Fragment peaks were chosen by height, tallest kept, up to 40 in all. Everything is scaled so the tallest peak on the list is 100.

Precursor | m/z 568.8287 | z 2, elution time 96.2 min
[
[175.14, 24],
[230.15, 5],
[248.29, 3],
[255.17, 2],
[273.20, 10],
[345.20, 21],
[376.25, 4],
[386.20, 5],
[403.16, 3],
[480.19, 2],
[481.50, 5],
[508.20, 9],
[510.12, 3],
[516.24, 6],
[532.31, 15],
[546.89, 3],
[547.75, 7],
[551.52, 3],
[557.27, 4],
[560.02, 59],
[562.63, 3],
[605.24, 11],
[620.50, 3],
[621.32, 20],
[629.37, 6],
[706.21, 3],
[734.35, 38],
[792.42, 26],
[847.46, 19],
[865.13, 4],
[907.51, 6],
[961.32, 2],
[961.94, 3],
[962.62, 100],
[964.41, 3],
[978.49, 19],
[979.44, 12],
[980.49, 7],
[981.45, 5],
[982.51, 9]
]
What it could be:
1. (tmt)-DYLLLDR (99%)
Elemental formula: C49[13C]4H86N11[15N]O15; Theoretical neutral mass: 1135.6440 Da; Bonds covered: 6 of 6; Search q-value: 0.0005; Protein match: Uncharacterized protein (PAPYR_7464, A0ABQ8UD36); Location: 71-77; Organism: Paratrimastix pyriformis
Fragment ions: 175.14 is y1, 345.20 is b1, 386.20 is y3-NH3, 403.16 is y3, 480.19 is a2, 508.20 is b2, 516.24 is y4, 560.02 is precursor-H2O^2+, 621.32 is b3, 629.37 is y5, 734.35 is b4, 792.42 is y6, 847.46 is b5, 962.62 is b6

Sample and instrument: Sample species: Paratrimastix pyriformis. The sample: material: cells; tmt channels: differential centrifugation subcellular fractions (LOPIT). The digestion used trypsin. Instrument used: Orbitrap Fusion. Fragmentation used: CID. Fragment masses are of low resolution, good to about 0.5 m/z.